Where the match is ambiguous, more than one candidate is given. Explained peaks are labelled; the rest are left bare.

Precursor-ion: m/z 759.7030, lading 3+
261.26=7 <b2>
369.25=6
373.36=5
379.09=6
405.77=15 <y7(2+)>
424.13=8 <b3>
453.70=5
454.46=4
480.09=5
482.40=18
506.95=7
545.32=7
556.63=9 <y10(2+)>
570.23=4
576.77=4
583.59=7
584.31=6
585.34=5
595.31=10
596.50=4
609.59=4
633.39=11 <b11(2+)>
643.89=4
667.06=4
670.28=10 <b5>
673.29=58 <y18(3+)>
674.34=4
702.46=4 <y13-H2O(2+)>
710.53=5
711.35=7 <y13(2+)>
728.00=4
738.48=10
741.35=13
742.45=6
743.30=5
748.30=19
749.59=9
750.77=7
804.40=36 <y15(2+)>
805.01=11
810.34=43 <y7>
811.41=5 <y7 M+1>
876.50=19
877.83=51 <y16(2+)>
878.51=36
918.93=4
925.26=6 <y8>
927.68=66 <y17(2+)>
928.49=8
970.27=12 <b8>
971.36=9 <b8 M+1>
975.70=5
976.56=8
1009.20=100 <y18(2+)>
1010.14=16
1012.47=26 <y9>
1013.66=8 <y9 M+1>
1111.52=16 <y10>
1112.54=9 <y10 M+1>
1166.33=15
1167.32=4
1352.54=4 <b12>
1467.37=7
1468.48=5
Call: FLYVM(ox)GENPVVSDPDTNHVK
Match probability: 0.99
Modifications: oxidation on M5
Chemical formula: C101H153N25O33S
Monoisotopic mass: 2276.0783 Da
Precursor mass error: +3.9 ppm
Share of listed intensity explained: 61%
Bond coverage: 10 of 19
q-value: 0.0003

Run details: The study's record names Acetobacterium wieringae and Anaerotignum neopropionicum DSM 3847. Conditions of this sample: strain: Acetobacterium wieringae strain JM + Anaerotignum neopropionicum DSM 3847; material: cell pellet; treatment: carbon monoxide with 20 mM acetate; medium: basal medium with 1 mM formate, 0.1 g/L yeast extract, 20 mM acetate, CO/N2/CO2 (50:30:20) headspace; time: day 4; extract: SDS lysate, in-gel trypsin digest; fraction: gel slice 1. The peptides result from digestion with trypsin. Instrument used: LTQ Orbitrap. Fragmentation used: CID. Low-resolution MS/MS; allow 0.5 m/z on fragment masses.